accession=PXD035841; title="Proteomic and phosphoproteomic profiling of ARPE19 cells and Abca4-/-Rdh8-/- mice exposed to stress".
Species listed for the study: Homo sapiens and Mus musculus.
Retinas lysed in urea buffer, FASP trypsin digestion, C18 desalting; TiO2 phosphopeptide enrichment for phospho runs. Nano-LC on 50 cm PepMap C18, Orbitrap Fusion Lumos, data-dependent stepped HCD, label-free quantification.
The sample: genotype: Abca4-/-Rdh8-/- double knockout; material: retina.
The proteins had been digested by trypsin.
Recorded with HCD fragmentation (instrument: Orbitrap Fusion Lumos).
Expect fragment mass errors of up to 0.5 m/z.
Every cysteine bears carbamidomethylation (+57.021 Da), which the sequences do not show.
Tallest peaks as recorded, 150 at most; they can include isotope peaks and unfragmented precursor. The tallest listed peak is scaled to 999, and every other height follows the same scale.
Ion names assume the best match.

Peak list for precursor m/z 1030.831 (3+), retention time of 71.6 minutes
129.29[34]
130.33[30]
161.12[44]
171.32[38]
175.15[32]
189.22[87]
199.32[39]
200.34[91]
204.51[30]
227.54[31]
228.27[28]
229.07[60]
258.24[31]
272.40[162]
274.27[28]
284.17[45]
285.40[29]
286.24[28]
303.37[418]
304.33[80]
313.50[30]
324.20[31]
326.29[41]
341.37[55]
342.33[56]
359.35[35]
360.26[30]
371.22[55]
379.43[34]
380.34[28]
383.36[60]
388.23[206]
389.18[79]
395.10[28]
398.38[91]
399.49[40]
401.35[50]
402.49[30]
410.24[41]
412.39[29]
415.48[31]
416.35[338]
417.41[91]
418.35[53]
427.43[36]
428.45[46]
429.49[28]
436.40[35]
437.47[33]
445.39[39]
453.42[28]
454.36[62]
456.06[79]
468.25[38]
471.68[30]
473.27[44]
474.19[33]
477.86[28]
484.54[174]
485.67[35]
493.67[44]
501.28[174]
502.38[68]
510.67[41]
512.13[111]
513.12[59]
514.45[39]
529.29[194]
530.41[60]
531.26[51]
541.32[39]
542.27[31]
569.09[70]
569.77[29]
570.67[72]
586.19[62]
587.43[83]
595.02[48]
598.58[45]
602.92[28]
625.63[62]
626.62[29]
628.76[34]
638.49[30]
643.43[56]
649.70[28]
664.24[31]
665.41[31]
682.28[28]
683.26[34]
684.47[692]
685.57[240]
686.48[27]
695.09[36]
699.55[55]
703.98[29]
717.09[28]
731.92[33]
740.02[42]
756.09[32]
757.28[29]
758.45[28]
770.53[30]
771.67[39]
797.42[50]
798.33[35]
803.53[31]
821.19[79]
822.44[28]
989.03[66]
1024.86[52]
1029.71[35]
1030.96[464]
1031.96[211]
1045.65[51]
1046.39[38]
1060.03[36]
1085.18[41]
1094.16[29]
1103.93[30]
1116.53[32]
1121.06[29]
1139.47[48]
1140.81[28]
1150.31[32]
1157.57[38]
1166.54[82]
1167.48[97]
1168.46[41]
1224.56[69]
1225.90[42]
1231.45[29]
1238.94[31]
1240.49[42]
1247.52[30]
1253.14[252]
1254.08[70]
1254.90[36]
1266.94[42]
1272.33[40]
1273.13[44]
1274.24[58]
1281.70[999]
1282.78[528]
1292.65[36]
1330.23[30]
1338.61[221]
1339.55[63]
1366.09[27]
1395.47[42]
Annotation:
* 175.15 = y1
* 272.40 = y2
* 401.35 = y3
* 587.43 = y5
* 684.47 = y6
* 1167.48 = y21^2
* 1338.61 = y25^2
* 189.22 = b2
* 303.37 = b3
* 416.35 = b4
* 529.29 = b5
* 643.43 = b7
* 383.36 = y3-18
* 803.53 = y7-18
* 398.38 = b4-18
* 388.23 = a4
* 501.28 = b10^2 or a5
* 417.41 = b4 13C
* 685.57 = y6 13C
Best hit: GMNLLGGDENLGPEVGMQ(deam)ETLLHPGEEPR
Confidence in the match: 45%
Lower-ranked matches: GMNLLGGDEN(deam)LGPEVGMQETLLHPGEEPR (confidence 5%)
Too few site-determining ions to place the modification firmly.
Neutral mass: 3089.471 Da